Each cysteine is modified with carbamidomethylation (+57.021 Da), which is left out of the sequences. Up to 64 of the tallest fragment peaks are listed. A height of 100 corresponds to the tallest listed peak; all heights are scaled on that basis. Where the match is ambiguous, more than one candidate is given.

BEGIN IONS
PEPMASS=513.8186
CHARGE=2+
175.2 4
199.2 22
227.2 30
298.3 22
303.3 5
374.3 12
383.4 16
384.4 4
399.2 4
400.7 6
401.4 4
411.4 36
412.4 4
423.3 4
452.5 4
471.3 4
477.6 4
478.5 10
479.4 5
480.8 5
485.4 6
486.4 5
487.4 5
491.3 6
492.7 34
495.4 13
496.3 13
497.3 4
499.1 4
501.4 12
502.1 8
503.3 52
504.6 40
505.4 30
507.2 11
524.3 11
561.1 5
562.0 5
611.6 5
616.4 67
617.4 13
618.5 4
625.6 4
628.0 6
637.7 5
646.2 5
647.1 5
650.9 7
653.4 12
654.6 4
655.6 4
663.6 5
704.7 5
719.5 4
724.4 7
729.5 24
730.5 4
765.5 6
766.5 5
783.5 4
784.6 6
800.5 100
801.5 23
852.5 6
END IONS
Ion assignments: y1 = 175.2 | a2 = 199.2 | b2 = 227.2 | b3 = 298.3 | y2 = 303.3 | y3 = 374.3 | a4 = 383.4 | b4 = 411.4 | b4 isotope = 412.4 | y4 = 503.3 | p-H2O++ = 504.6 | b5 = 524.3 | y5 = 616.4 | y5 isotope = 617.4 | b6 = 653.4 | b6 isotope = 654.6 | b7 = 724.4 | y6 = 729.5 | y6 isotope = 730.5 | y7-NH3 = 783.5 | y7 = 800.5 | y7 isotope = 801.5 | b8 = 852.5
Proposed peptides:
* LIAILEAQR	almost certain, 99%
Formula: C46H83N13O13 | Theoretical neutral mass: 1025.6233 Da | Mass error: -0.7 ppm | Explained intensity: 64% | Bond coverage: 7 of 8 | Neutral mass: 1025.623 Da | Residues whose order the peaks leave open: none

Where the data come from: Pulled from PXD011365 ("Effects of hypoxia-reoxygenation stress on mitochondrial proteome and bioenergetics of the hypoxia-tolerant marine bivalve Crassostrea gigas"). Sampled organism(s): Magallana gigas. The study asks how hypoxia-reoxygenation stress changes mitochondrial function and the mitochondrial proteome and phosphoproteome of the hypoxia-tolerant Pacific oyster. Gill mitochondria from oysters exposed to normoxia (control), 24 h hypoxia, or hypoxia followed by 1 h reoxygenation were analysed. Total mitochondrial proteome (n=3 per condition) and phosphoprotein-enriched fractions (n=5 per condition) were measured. The proteins were cleaved with trypsin. Fragment m/z values are accurate only to about 0.5.